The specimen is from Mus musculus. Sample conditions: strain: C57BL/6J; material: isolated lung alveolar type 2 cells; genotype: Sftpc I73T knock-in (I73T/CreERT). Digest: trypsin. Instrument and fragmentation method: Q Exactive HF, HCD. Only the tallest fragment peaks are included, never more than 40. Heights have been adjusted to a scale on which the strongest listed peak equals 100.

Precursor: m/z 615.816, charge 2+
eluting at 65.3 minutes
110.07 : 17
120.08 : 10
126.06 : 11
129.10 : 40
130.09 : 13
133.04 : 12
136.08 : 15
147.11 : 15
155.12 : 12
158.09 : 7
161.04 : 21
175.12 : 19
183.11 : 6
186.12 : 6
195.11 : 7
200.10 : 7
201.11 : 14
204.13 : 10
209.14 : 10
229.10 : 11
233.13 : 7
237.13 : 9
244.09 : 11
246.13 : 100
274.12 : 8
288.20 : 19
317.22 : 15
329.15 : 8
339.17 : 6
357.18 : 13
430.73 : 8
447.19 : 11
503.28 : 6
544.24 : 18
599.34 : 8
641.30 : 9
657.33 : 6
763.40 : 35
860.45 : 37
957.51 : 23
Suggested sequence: C(+57.02)IPPPYADLGK
Estimated probability: 0.99
Other candidates: nothing close
Mods: carbamidomethylation on C1; Molecular formula: C56H87N13O16S; Monoisotopic mass: 1229.6114 Da; Explained intensity: 65%; Backbone bonds with an ion: 7 of 10; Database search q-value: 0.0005; Protein match: Non-selective voltage-gated ion channel VDAC2 (Vdac2, Q60930); Protein's organism: Mus musculus; Neutral mass: 1229.617 Da; Residues whose order the peaks leave open: C1-I2, P5-Y6, A7-D8
Interpreted peaks: 129.10 (y1-H2O), 130.09 (y1-NH3), 133.04 (a1), 136.08 (immonium Y), 147.11 (y1), 186.12 (y2-H2O), 195.11 (int PP), 204.13 (y2), 246.13 (a2), 274.12 (b2), 317.22 (y3), 357.18 (int ADLG), 430.73 (y8 2+), 447.19 (int PYAD), 503.28 (y5), 544.24 (int PPYAD), 641.30 (int PPPYAD), 657.33 (int PPYADL), 763.40 (y7), 860.45 (y8), 957.51 (y9)